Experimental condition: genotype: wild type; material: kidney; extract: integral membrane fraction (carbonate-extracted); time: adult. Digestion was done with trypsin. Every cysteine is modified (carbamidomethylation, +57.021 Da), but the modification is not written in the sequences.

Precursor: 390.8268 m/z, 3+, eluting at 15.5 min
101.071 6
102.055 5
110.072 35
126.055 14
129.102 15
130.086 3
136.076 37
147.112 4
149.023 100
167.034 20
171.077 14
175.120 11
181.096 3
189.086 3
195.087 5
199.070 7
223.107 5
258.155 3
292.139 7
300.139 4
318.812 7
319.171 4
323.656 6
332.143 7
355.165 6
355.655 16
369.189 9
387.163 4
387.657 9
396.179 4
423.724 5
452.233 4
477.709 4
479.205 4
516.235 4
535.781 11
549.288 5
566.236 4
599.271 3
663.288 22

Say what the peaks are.
y1+ (175.12), y4+ (516.24), y5++ (332.14), y7++ (477.71), y2-CH4SO+ (258.16), y4-CH4SO+ (452.23), y5-CH4SO+ (599.27), y5-CH4SO++ (300.14), y6-NH3++ (387.66), b2-H2O+ (199.07), a1+ (102.06), a2+ (189.09), imm Q (101.07), imm H (110.07), imm Y (136.08)

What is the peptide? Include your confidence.
ESYQM(ox)GHM(ox)R
Reliability: 0.98
Likely co-fragmented peptide: ESPGHPSCSGR (3+, m/z 390.84): y3+ (319.17), y4+ (479.21), y5+ (566.24), y6+ (663.29)